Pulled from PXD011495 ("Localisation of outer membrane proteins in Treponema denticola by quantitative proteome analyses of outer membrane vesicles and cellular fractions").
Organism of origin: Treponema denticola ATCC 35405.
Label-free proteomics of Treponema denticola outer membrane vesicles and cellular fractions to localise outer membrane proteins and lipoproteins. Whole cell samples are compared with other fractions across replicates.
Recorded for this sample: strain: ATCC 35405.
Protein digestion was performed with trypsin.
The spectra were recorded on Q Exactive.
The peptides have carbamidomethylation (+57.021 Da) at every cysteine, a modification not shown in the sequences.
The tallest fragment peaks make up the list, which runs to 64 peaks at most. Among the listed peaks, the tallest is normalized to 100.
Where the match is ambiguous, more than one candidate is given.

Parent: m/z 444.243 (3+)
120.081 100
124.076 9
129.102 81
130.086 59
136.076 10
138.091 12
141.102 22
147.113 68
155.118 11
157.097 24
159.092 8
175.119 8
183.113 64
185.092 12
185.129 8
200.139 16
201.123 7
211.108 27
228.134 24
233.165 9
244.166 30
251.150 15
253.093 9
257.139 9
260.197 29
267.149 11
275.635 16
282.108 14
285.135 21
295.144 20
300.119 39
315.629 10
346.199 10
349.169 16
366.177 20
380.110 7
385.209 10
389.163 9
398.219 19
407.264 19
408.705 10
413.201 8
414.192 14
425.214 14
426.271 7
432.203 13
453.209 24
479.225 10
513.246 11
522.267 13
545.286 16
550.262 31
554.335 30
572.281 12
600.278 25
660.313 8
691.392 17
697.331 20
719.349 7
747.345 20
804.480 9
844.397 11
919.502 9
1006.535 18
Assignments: y1 +K (147.113); y2 +I (260.197); y3 +F (407.264); y4 +F (554.335); y5 +H (691.392); y5 2+ (346.199); y6 +L (804.480); y7 +D (919.502); y8 +S (1006.535); b2 +IN (228.134); y1-H2O (129.102); y1-NH3 (130.086); b2-NH3 (211.108); a2 (200.139); int(PSD-H2O) (282.108); int(PSD) (300.119); int(DLH) (366.177); int(LHF) (398.219); int(PSDL) (413.201); int(HFF) (432.203); int(SDLH) (453.209); int(DLHF) (513.246); int(LHFF) (545.286); int(PSDLH) (550.262); int(PSDLHF) (697.331); imm F (120.081)
ID: INPSDLHFFIK
ID confidence: near certain, 99%
Modifications: none
Chemical formula: C64H95N15O16
Monoisotopic mass: 1329.7081 Da
Cleavages seen: 9 of 10
Precursor neutral mass: 1329.707 Da
Residues the ladder does not order: I1-N2